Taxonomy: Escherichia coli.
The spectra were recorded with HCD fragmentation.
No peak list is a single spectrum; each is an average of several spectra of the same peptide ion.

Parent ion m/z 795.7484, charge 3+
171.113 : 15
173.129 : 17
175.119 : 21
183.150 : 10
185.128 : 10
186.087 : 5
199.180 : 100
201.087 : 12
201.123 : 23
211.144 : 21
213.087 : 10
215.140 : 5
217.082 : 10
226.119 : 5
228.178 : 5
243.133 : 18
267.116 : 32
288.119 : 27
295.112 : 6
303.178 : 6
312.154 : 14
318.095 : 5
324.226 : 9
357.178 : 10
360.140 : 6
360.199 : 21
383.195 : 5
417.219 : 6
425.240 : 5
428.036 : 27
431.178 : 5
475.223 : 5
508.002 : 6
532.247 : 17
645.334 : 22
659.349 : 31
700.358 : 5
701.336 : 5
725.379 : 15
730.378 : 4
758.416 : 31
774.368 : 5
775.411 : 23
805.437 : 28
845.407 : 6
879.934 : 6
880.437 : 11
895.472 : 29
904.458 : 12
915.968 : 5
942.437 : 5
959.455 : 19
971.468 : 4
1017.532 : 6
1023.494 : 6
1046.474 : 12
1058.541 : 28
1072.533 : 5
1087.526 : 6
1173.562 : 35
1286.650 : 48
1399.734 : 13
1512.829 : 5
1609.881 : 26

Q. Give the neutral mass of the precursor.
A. 2384.223 Da, the result of (m/z minus 1.00728) times 3.

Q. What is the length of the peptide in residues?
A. 21 residues in total.

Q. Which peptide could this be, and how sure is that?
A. LLLSEAC(+45.99)PLILDYHVALDNAR - 0.99

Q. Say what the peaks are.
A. 171.113: internal VA, 173.129: internal LS-CO, 175.119: y1, 183.150: internal PL-CO, 185.128: internal AL, 186.087: internal NA, 199.180: a2, 201.087: internal EA, 201.123: internal LS, 211.144: internal PL, 217.082: internal SE, 288.119: internal SEA, 318.095: internal AC(+45.99)P, 324.226: internal PLI, 360.140: internal C(+45.99)PL, 360.199: y3, 431.178: internal AC(+45.99)PL, 475.223: y4, 659.349: y6, 700.358: y12(2+), 758.416: y7, 805.437: y14(2+), 879.934: y15(2+), 880.437: y15(2+) M+1, 895.472: y8, 971.468: y17-NH3(2+), 1023.494: y18(2+), 1058.541: y9, 1173.562: y10, 1286.650: y11, 1399.734: y12, 1512.829: y13, 1609.881: y14